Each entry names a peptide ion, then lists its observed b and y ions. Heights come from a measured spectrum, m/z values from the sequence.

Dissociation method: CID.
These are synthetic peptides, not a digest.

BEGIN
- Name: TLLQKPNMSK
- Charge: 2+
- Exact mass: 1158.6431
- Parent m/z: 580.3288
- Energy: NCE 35
|mz|I(rel)|Annotation|
|:-:|:-:|:-:|
|215.139|21|b2|
|234.145|5|y2|
|328.223|10|b3|
|341.218|1|b6^2+|
|352.692|2|y6^2+|
|365.185|5|y3|
|416.721|3|y7^2+|
|456.282|12|b4|
|473.263|100|y8^2+|
|479.228|4|y4|
|507.276|2|b9^2+|
|529.805|15|y9^2+|
|576.281|7|y5|
|584.377|1|b5|
|681.429|2|b6|
|704.376|47|y6|
|795.472|3|b7|
|832.435|34|y7|
|926.513|7|b8|
|945.519|47|y8|
|1013.545|10|b9|
END

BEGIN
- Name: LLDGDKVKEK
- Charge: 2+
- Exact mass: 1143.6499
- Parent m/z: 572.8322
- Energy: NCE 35
|mz|I(rel)|Annotation|
|:-:|:-:|:-:|
|227.175|24|b2|
|276.155|14|y2|
|316.211|4|y5^2+|
|342.202|24|b3|
|371.211|2|b7^2+|
|399.224|4|b4|
|402.235|29|y7^2+|
|404.250|12|y3|
|435.258|2|b8^2+|
|459.748|86|y8^2+|
|499.779|10|b9^2+|
|503.319|16|y4|
|514.251|29|b5|
|516.290|67|y9^2+|
|631.414|33|y5|
|642.346|10|b6|
|741.414|24|b7|
|746.441|8|y6|
|803.462|53|y7|
|869.509|25|b8|
|918.489|100|y8|
|998.552|31|b9|
|1031.573|4|y9|
END

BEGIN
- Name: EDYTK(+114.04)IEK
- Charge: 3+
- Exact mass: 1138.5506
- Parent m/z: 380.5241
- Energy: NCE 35
|mz|I(rel)|Annotation|
|:-:|:-:|:-:|
|147.113|8|y1|
|195.123|7|y3^2+|
|245.077|2|b2|
|276.155|46|y2|
|316.192|100|y4^2+|
|366.716|88|y5^2+|
|389.239|93|y3|
|432.709|1|b6^2+|
|448.248|10|y6^2+|
|497.230|2|b7^2+|
|505.761|5|y7^2+|
|509.188|2|b4|
END

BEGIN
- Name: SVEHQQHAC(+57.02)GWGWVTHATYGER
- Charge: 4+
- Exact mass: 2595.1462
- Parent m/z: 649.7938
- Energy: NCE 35
|mz|I(rel)|Annotation|
|:-:|:-:|:-:|
|187.108|2|b2|
|291.138|2|b5^2+|
|304.162|1|y2|
|306.479|1|b8^3+|
|312.151|2|y8^3+|
|313.151|2|y5^2+|
|316.150|3|b3|
|345.174|1|y9^3+|
|348.669|2|y6^2+|
|359.823|2|b9^3+|
|361.183|5|y3|
|378.830|1|b10^3+|
|407.200|2|y10^3+|
|417.199|32|y7^2+|
|423.696|23|b7^2+|
|426.207|4|y11^3+|
|440.856|4|b11^3+|
|453.209|9|b4|
|459.215|28|b8^2+|
|467.723|24|y8^2+|
|488.234|5|y12^3+|
|507.241|2|y13^3+|
|517.257|10|y9^2+|
|521.890|8|b13^3+|
|524.246|20|y4|
|539.230|20|b9^2+|
|554.913|4|b14^3+|
|560.584|7|y14^3+|
|567.741|12|b10^2+|
|581.268|12|b5|
|584.263|10|y15^3+|
|588.595|13|b15^3+|
|610.296|10|y10^2+|
|625.294|71|y5|
|629.950|24|y16^3+|
|634.281|34|b16^3+|
|638.807|18|y11^2+|
|657.960|6|b17^3+|
|660.781|15|b11^2+|
|689.291|25|b12^2+|
|691.643|20|b18^3+|
|696.331|62|y6|
|709.326|55|b6|
|715.322|8|y18^3+|
|731.847|20|y12^2+|
|745.997|9|b19^3+|
|760.357|35|y13^2+|
|761.008|100|y19^3+|
|765.005|3|b20^3+|
|782.331|51|b13^2+|
|804.023|85|y20^3+|
|808.019|16|b21^3+|
|831.865|42|b14^2+|
|833.390|27|y7|
|837.045|8|y21^3+|
|840.373|47|y14^2+|
|846.385|13|b7|
|875.891|21|y15^2+|
|882.389|33|b15^2+|
|917.422|6|b8|
|934.438|27|y8|
|944.421|7|y16^2+|
|950.918|1|b16^2+|
|1008.450|2|y17^2+|
|1033.506|7|y9|
|1036.961|2|b18^2+|
|1072.479|2|y18^2+|
|1077.453|2|b9|
|1118.493|2|b19^2+|
|1134.474|2|b10|
END

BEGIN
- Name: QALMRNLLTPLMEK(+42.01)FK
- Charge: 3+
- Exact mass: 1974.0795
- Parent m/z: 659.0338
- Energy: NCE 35
|mz|I(rel)|Annotation|
|:-:|:-:|:-:|
|232.647|3|y3^2+|
|294.181|2|y2|
|313.187|2|b3|
|357.689|1|b6^2+|
|414.231|7|b7^2+|
|444.228|2|b4|
|464.287|5|y3|
|467.757|100|y7^2+|
|470.773|13|b8^2+|
|518.281|37|y8^2+|
|521.297|25|b9^2+|
|569.824|3|b10^2+|
|574.823|6|y9^2+|
|593.329|13|y4|
|600.329|5|b5|
|626.366|10|b11^2+|
|631.365|13|y10^2+|
|691.886|5|b12^2+|
|714.372|1|b6|
|724.370|22|y5|
|756.407|1|b13^2+|
|766.437|1|y12^2+|
|827.456|4|b7|
|831.957|3|y13^2+|
|837.454|4|y6|
|841.460|2|b14^2+|
|888.499|20|y14^2+|
|914.994|3|b15^2+|
|924.018|7|y15^2+|
|934.507|67|y7|
|940.540|10|b8|
|1035.554|23|y8|
|1041.587|17|b9|
|1148.638|1|y9|
END

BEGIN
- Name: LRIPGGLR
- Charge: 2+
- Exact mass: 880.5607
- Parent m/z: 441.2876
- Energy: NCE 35
|mz|I(rel)|Annotation|
|:-:|:-:|:-:|
|175.119|32|y1|
|250.153|5|y5^2+|
|270.192|36|b2|
|288.203|2|y2|
|297.690|7|b6^2+|
|306.695|1|y6^2+|
|345.224|2|y3|
|354.232|4|b7^2+|
|383.277|15|b3|
|384.746|14|y7^2+|
|402.246|11|y4|
|480.329|1|b4|
|499.299|100|y5|
|537.351|6|b5|
|594.372|22|b6|
|612.383|76|y6|
|707.456|44|b7|
END

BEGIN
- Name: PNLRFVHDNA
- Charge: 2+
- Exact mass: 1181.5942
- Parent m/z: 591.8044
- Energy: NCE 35
|mz|I(rel)|Annotation|
|:-:|:-:|:-:|
|204.098|3|y2|
|212.103|5|b2|
|319.125|5|y3|
|325.187|2|b3|
|429.714|2|y7^2+|
|432.746|30|b7^2+|
|456.184|33|y4|
|481.288|18|b4|
|486.257|5|y8^2+|
|490.259|100|b8^2+|
|543.278|8|y9^2+|
|547.281|57|b9^2+|
|555.252|10|y5|
|628.357|9|b5|
|702.321|6|y6|
|727.425|62|b6|
|858.422|6|y7|
|864.484|42|b7|
|971.506|6|y8|
|979.511|14|b8|
|1085.549|2|y9|
END

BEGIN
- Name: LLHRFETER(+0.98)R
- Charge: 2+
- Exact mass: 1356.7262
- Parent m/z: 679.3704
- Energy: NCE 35
|mz|I(rel)|Annotation|
|:-:|:-:|:-:|
|332.204|32|y2|
|364.234|3|b3|
|497.757|1|y7^2+|
|513.772|5|b8^2+|
|520.335|6|b4|
|562.294|17|y4|
|566.286|6|y8^2+|
|592.315|5|b9^2+|
|622.828|3|y9^2+|
|667.404|2|b5|
|691.337|1|y5|
|796.446|23|b6|
|838.405|9|y6|
|897.494|1|b7|
|1026.537|100|b8|
|1183.622|6|b9|
END

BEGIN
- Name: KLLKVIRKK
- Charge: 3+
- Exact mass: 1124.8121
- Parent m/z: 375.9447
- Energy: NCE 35
|mz|I(rel)|Annotation|
|:-:|:-:|:-:|
|147.113|4|y1|
|322.234|7|y5^2+|
|386.282|4|y6^2+|
|426.313|7|b7^2+|
|442.824|28|y7^2+|
|483.365|4|b4|
|490.361|61|b8^2+|
|499.366|100|y8^2+|
|544.393|2|y4|
END

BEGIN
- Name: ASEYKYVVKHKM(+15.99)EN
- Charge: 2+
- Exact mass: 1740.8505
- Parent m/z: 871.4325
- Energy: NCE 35
|mz|I(rel)|Annotation|
|:-:|:-:|:-:|
|409.139|9|y3|
|451.182|9|b4|
|537.234|18|y4|
|579.277|5|b5|
|646.345|14|y10^2+|
|667.367|23|b11^2+|
|674.293|77|y5|
|727.877|36|y11^2+|
|742.341|36|b6|
|792.398|14|y12^2+|
|802.388|59|y6|
|805.406|100|b13^2+|
|835.914|9|y13^2+|
|841.409|55|b7|
|901.456|41|y7|
|940.477|77|b8|
|1000.524|27|y8|
|1068.572|45|b9|
|1163.588|41|y9|
|1205.631|9|b10|
|1291.683|5|y10|
|1333.726|27|b11|
END

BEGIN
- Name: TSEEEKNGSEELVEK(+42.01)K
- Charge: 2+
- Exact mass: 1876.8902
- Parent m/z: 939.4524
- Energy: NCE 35
|mz|I(rel)|Annotation|
|:-:|:-:|:-:|
|317.218|25|y2|
|318.130|7|b3|
|446.261|38|y3|
|447.172|20|b4|
|530.780|3|y9^2+|
|545.329|28|y4|
|546.228|8|b10^2+|
|576.215|21|b5|
|610.749|4|b11^2+|
|651.849|24|y11^2+|
|658.413|35|y5|
|704.310|5|b6|
|716.826|28|b13^2+|
|781.347|15|b14^2+|
|787.456|28|y6|
|818.353|36|b7|
|845.413|15|y14^2+|
|866.400|12|b15^2+|
|875.374|71|b8|
|888.929|14|y15^2+|
|916.499|26|y7|
|962.406|8|b9|
|1003.531|15|y8|
|1060.552|72|y9|
|1091.449|8|b10|
|1174.595|100|y10|
|1220.491|22|b11|
|1302.690|37|y11|
|1333.575|19|b12|
|1431.733|24|y12|
|1432.644|38|b13|
|1560.775|4|y13|
|1561.686|48|b14|
|1731.792|1|b15|
END

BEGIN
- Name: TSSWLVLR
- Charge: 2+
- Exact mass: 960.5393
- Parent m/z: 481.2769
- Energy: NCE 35
|mz|I(rel)|Annotation|
|:-:|:-:|:-:|
|175.119|8|y1|
|189.087|23|b2|
|276.119|3|b3|
|288.203|30|y2|
|343.721|3|y5^2+|
|387.271|70|y3|
|430.753|3|y7^2+|
|462.198|11|b4|
|500.355|68|y4|
|575.282|14|b5|
|674.351|11|b6|
|686.435|42|y5|
|773.467|100|y6|
|787.435|8|b7|
|860.499|4|y7|
END